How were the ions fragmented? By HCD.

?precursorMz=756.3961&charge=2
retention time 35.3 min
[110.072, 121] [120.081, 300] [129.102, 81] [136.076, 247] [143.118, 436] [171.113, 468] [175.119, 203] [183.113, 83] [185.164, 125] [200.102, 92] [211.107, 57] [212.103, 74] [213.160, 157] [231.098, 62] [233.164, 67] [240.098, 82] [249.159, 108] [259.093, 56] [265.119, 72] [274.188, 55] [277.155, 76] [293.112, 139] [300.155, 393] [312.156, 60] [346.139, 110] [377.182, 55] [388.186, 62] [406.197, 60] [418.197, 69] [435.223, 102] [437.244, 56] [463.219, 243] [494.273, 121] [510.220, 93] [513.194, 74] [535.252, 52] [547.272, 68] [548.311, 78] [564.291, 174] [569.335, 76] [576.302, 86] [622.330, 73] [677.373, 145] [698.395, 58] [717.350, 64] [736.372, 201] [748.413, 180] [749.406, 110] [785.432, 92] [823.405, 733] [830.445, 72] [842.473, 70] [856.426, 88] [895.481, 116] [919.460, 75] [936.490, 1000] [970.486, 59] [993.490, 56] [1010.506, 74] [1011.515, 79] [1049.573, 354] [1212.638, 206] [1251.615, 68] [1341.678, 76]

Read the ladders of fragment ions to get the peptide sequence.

Taking the precursor at m/z 756.3961 with its charge of 2+, we get a neutral mass of 1510.778 Da.

Start at 19.018 (water plus a proton) and follow the y series from the C-terminus:
y1 175.119: +156.101 = R
y2 274.188: +99.069 = V
y4 494.273: +220.085 = a mass that would fit G + Y
y5 622.330: +128.057 = Q
y6 736.372: +114.042 = N
y7 823.405: +87.033 = S
y8 936.490: +113.085 = L/I
y9 1049.573: +113.083 = L/I
y10 1212.638: +163.065 = Y
y11 1341.678: +129.040 = E
Last y ion to whole peptide (MH+): 170.11 = a mass that would fit A + V, or G + L/I

Starting from a proton (1.007), the b series reads from the N-terminus:
b2 171.113: +170.106 = a mass that would fit A + V, or G + L/I
b3 300.155: +129.042 = E
b4 463.219: +163.064 = Y
b5 576.302: +113.083 = L/I

Partial sequence: <170.106>EYLLSNQ<220.085>VR. Read L as L or I.

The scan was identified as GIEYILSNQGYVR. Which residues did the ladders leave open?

- GI: calculated 170.106, observed 170.106
- GY: calculated 220.085, observed 220.085
Total: 1510.778 Da calculated, 1510.778 Da from the precursor.

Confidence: 99%
Assigned peaks: 175.119 y1, 274.188 y2, 494.273 y4, 622.330 y5, 736.372 y6, 823.405 y7, 936.490 y8, 1049.573 y9, 1212.638 y10, 1341.678 y11, 171.113 b2, 300.155 b3, 463.219 b4, 576.302 b5, 919.460 y8-NH3, 143.118 a2, 435.223 a4, 548.311 a5, 249.159 int YI-CO, 265.119 int EY-CO, 277.155 int YI, 293.112 int EY, 388.186 int IEY-H2O, 406.197 int IEY, 136.076 Y immonium